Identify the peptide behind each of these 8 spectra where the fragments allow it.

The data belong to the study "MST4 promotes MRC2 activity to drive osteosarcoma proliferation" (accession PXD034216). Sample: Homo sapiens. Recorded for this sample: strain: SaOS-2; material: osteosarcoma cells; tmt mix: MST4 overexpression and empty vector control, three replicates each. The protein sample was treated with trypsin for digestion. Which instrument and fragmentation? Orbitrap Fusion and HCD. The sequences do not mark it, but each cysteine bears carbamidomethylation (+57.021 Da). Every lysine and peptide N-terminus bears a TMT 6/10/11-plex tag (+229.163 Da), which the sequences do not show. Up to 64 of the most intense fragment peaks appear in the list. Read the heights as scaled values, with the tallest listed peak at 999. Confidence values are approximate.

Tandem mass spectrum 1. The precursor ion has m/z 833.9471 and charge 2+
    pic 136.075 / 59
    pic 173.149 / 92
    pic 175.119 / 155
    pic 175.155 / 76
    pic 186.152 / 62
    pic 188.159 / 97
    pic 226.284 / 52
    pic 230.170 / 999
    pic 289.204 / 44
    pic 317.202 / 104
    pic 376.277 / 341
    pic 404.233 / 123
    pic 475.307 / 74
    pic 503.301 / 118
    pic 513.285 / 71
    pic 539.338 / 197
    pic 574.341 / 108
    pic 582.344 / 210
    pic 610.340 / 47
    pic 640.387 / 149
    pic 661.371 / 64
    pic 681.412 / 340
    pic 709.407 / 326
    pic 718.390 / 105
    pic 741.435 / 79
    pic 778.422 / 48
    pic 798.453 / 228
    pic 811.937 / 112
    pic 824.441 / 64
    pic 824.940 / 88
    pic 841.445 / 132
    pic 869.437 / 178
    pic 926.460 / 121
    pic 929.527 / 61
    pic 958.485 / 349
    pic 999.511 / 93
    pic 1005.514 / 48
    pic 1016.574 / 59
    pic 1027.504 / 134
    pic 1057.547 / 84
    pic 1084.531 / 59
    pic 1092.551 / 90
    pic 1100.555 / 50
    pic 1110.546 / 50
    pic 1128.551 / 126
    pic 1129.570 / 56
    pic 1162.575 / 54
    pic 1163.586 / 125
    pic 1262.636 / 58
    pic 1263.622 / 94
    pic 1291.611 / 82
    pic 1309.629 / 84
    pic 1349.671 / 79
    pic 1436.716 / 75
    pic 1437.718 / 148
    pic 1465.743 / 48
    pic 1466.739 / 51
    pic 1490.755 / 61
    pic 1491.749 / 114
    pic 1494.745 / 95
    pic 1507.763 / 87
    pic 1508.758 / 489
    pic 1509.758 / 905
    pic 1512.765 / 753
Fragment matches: 230.17 (tag ion) | 175.12 (y1) | 1163.59 (y11 M+1) | 404.23 (b2) | 503.30 (b3) | 1491.75 (b13 M+1) | 574.34 (b4) | 718.39 (b6) | 317.20 (b1) | 475.31 (a3) | 661.37 (b5) | 1490.76 (b13) | 136.08 (imm(Y)) | 1162.58 (y11) | 289.20 (a1)
Candidate: SSVASGPISPTNYR isolated at M+2 (prob. 0.80)

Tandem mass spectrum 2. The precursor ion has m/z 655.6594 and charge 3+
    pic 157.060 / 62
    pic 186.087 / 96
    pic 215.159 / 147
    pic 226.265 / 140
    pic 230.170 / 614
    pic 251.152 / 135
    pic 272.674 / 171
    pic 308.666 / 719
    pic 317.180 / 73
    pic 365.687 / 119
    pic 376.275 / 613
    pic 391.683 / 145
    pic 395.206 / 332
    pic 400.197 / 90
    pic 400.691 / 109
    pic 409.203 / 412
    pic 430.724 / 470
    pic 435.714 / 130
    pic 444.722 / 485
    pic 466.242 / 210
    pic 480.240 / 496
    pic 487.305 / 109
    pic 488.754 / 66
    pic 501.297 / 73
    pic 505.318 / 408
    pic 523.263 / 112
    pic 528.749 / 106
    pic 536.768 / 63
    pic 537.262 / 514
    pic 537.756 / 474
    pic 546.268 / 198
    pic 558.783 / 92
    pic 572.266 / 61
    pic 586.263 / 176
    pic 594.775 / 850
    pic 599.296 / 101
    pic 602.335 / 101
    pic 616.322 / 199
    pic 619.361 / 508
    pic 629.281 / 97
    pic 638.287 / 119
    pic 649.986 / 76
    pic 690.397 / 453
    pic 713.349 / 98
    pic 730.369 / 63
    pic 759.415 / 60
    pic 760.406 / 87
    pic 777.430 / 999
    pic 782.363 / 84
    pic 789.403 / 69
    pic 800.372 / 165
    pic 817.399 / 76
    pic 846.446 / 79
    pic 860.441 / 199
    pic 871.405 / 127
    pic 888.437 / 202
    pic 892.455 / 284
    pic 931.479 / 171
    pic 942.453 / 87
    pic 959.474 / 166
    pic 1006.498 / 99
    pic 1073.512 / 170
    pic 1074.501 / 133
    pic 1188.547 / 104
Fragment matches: 777.43 (y5) | 594.78 (b9(2+)) | 308.67 (b3(2+)) | 230.17 (tag ion) | 376.28 (y1) | 537.26 (b8(2+)) | 619.36 (y3) | 480.24 (b7(2+)) | 444.72 (b6(2+)) | 690.40 (y4) | 409.20 (b5(2+)) | 505.32 (y2) | 892.46 (y6) | 888.44 (b6) | 860.44 (a6) | 616.32 (b3) | 586.26 (b9-NH3(2+)) | 931.48 (a7) | 1073.51 (b8) | 959.47 (b7) | 800.37 (b5-NH3) | 251.15 (b2(2+)) | 435.71 (b6-H2O(2+)) | 871.41 (b6-NH3) | 365.69 (b4(2+)) | 638.29 (b10(2+)) | 487.31 (y2-H2O) | 400.69 (b5-NH3(2+)) | 528.75 (b8-NH3(2+)) | 1188.55 (b9) | 602.34 (y3-NH3) | 599.30 (b3-NH3) | 1006.50 (y7) | 629.28 (b10-H2O(2+)) | 186.09 (int(AN)) | 400.20 (b5-H2O(2+)) | 760.41 (y5-NH3) | 942.45 (b7-NH3) | 817.40 (b5) | 649.99 (precursor-NH3(3+)) | 501.30 (b2) | 789.40 (a5) | 730.37 (b4) | 759.42 (y5-H2O)
Candidate: RDDNSAANN[Deamidated]SANEK (prob. 0.98)
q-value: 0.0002

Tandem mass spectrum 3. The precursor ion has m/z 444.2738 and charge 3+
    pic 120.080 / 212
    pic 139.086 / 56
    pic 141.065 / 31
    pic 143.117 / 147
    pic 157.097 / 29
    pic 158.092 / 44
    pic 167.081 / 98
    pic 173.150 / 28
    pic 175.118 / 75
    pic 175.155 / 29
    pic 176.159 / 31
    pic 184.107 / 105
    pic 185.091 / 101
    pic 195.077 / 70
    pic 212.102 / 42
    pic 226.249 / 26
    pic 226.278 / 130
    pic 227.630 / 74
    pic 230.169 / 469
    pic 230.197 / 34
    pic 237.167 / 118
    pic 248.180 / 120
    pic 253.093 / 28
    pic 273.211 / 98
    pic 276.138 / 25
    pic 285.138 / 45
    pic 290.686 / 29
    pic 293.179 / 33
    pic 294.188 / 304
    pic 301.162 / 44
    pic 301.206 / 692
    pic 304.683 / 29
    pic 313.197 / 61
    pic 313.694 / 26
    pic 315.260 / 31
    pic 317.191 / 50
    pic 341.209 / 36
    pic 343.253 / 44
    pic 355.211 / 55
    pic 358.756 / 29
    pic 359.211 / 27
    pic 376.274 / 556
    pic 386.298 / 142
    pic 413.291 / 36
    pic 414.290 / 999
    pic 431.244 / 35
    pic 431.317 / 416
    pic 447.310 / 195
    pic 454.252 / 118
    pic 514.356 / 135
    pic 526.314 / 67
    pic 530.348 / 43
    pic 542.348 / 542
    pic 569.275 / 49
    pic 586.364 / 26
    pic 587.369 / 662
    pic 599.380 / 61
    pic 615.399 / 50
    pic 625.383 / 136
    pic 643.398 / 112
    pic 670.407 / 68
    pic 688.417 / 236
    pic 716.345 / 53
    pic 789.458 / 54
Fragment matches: 414.29 (b2) | 301.21 (b1) | 587.37 (y4) | 376.27 (y1) | 542.35 (b3) | 230.17 (tag ion) | 294.19 (y4(2+)) | 688.42 (y5) | 447.31 (y2) | 386.30 (a2) | 625.38 (b4-H2O) | 514.36 (a3) | 643.40 (b4) | 273.21 (a1) | 670.41 (y5-H2O) | 789.46 (y6) | 615.40 (a4) | 530.35 (y3) | 212.10 (int(GT[Dehydrated]A)) | 141.07 (int(GT[Dehydrated]))
Candidate: ALQTTGT[Dehydrated]AK (prob. 0.90)
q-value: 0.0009

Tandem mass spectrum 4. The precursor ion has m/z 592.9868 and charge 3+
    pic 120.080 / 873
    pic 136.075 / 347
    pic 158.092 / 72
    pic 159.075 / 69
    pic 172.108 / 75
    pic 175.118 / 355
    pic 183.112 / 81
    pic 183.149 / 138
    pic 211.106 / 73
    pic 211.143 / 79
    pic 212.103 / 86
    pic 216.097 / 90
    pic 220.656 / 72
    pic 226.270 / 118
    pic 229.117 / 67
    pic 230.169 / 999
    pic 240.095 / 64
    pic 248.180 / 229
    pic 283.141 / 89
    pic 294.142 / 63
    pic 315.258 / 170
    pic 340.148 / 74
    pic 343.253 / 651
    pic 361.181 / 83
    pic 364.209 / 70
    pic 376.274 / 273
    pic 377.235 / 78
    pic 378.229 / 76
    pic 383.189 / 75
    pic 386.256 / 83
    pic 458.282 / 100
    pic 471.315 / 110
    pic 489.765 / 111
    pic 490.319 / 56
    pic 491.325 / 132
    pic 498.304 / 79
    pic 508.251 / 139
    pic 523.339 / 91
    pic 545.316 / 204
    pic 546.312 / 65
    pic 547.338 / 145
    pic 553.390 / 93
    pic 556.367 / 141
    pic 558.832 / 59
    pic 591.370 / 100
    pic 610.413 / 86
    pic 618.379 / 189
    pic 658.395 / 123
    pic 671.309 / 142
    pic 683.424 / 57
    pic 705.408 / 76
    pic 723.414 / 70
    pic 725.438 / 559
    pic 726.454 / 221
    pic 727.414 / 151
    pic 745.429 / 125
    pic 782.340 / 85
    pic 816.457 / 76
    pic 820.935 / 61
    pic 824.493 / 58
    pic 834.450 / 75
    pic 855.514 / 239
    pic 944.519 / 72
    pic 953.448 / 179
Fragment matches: 230.17 (tag ion) | 120.08 (imm(F)) | 343.25 (b1) | 725.44 (b5) | 175.12 (y1) | 136.08 (imm(Y)) | 953.45 (y8) | 315.26 (a1) | 671.31 (y5) | 508.25 (y4) | 553.39 (b3) | 283.14 (int(AT[Dehydrated]Q)) | 610.41 (b4) | 782.34 (y6-NH3) | 361.18 (y3) | 383.19 (int(PIGD)) | 158.09 (y1-NH3)
Candidate: LPIGDVAT[Dehydrated]QYFADR (prob. 0.85)
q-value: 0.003

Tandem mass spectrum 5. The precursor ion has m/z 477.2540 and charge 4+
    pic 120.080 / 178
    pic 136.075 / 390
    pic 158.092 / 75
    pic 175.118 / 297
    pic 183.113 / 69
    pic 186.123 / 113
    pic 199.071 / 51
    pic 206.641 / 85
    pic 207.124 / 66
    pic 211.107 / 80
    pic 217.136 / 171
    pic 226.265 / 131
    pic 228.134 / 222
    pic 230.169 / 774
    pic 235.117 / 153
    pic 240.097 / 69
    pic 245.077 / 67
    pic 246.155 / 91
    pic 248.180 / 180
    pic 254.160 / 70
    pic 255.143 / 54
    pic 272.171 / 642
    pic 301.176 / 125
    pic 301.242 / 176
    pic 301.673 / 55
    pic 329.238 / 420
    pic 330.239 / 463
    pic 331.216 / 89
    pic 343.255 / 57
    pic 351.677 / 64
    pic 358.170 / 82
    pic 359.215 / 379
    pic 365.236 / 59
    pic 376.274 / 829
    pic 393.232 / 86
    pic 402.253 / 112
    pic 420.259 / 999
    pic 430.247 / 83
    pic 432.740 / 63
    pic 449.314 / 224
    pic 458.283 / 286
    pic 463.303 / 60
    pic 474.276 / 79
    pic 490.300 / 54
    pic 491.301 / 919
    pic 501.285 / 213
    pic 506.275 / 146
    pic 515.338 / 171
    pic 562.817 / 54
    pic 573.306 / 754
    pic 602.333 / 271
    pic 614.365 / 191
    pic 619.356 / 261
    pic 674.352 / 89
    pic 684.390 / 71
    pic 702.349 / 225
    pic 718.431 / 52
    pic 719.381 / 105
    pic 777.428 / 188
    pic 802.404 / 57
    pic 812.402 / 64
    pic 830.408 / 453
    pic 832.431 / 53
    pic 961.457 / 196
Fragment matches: 491.30 (y2) | 376.27 (y1) | 230.17 (tag ion) | 573.31 (b3) | 830.41 (b5) | 359.22 (b1) | 458.28 (b2) | 602.33 (y3-NH3) | 619.36 (y3) | 702.35 (b4) | 961.46 (b6) | 246.16 (y2(2+)) | 331.22 (a1) | 674.35 (a4) | 474.28 (y2-NH3) | 812.40 (b5-H2O) | 301.67 (y3-NH3(2+)) | 718.43 (y4)
Candidate: EVDEQMLNVQN[Deamidated]K (prob. 0.99)
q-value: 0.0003

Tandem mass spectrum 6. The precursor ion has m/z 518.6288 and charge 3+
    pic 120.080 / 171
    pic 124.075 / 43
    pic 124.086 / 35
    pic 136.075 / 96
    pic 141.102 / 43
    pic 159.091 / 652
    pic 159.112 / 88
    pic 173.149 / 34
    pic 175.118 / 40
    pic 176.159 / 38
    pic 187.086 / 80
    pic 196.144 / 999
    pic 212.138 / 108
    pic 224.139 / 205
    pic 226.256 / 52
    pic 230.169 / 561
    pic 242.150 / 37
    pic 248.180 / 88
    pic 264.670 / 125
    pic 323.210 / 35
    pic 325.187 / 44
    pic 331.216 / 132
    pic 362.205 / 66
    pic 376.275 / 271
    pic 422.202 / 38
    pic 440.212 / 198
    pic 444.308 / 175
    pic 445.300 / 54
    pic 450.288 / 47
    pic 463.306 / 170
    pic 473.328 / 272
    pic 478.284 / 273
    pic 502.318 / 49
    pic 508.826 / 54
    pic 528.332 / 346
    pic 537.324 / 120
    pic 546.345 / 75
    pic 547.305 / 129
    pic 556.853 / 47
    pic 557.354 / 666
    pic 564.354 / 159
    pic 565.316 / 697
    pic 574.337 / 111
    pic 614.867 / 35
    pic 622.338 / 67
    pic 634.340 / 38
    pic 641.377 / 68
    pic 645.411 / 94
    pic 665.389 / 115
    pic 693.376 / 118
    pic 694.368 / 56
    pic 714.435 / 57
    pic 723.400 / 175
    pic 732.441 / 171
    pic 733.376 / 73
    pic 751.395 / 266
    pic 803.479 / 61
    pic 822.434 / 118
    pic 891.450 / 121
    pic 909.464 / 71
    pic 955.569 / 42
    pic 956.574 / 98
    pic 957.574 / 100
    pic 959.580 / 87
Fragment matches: 565.32 (b3) | 159.09 (imm(W)) | 230.17 (tag ion) | 528.33 (y3-H2O) | 478.28 (b2) | 376.28 (y1) | 751.40 (b4) | 723.40 (a4) | 732.44 (y5) | 120.08 (imm(F)) | 463.31 (y2) | 331.22 (b1) | 547.31 (b3-H2O) | 264.67 (y3-H2O(2+)) | 891.45 (b6-H2O) | 537.32 (a3) | 822.43 (b5) | 645.41 (y4) | 546.35 (y3) | 909.46 (b6) | 803.48 (y6) | 714.44 (y5-H2O) | 445.30 (y2-H2O) | 450.29 (a2) | 323.21 (y4(2+))
Candidate: TFSWASVT[Dehydrated]SK (prob. 0.75)

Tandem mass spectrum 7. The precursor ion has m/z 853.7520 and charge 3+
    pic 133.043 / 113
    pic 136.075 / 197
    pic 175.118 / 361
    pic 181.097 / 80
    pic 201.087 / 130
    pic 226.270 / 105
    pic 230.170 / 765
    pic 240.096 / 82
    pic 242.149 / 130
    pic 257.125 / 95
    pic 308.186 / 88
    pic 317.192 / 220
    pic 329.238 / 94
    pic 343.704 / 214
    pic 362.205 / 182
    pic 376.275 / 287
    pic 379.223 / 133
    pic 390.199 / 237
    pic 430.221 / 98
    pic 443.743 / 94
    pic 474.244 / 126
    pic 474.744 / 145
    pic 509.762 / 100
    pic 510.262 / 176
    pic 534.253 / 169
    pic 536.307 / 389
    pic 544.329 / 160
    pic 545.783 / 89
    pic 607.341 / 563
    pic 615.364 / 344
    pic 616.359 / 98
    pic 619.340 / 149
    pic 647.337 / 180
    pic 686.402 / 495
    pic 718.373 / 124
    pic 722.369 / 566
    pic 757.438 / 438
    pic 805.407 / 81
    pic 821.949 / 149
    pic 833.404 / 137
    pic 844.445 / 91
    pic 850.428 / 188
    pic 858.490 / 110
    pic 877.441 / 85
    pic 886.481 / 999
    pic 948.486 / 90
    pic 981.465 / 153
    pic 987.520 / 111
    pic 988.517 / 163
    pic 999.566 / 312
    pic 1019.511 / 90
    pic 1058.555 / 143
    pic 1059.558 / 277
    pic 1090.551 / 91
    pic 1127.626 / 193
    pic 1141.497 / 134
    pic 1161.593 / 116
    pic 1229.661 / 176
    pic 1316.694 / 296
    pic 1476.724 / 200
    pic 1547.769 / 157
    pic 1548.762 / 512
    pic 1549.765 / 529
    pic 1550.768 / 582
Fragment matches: 886.48 (b7) | 230.17 (tag ion) | 722.37 (y4) | 607.34 (y3) | 686.40 (b5) | 757.44 (b6) | 536.31 (y2) | 615.36 (b4) | 999.57 (b8) | 376.28 (y1) | 136.08 (imm(Y)) | 1127.63 (b9) | 850.43 (y5) | 544.33 (b3) | 981.47 (y6) | 833.40 (y5-NH3) | 1141.50 (y7) | 133.04 (imm(C(cam))) | 858.49 (a7) | 329.24 (b1)
Candidate: VSQAAAELQQYCMQN[Deamidated]ACK (prob. 0.99)
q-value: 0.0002

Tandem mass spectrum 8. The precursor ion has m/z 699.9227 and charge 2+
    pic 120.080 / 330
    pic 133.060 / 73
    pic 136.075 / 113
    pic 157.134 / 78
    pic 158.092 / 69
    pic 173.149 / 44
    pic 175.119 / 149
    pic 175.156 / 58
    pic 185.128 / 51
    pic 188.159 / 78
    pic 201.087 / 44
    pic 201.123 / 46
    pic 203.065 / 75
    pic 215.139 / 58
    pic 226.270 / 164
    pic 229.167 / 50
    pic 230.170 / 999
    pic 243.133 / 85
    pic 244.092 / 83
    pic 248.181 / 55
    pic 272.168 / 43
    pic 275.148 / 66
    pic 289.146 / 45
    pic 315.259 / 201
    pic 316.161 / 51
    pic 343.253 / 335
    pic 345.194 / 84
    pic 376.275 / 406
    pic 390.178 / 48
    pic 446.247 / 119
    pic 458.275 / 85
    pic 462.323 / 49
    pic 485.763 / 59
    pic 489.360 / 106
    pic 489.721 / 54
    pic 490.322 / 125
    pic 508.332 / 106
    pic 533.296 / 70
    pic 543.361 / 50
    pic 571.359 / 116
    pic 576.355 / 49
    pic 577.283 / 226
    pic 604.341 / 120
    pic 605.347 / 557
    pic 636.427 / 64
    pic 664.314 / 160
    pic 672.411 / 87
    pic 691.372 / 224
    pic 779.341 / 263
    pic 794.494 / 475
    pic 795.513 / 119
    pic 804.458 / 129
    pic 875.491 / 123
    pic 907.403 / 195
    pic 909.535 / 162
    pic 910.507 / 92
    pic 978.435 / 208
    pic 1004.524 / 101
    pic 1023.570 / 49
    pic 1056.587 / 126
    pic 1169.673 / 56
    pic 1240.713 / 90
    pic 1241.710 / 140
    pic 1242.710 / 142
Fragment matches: 230.17 (tag ion) | 605.35 (b3) | 794.49 (y5) | 376.28 (y1) | 343.25 (b1) | 120.08 (imm(F)) | 315.26 (a1) | 1056.59 (y7) | 490.32 (b2) | 489.36 (y2) | 636.43 (y3) | 1023.57 (b7) | 462.32 (a2)
Candidate: LFN[Deamidated]GTFLK (prob. 0.99)
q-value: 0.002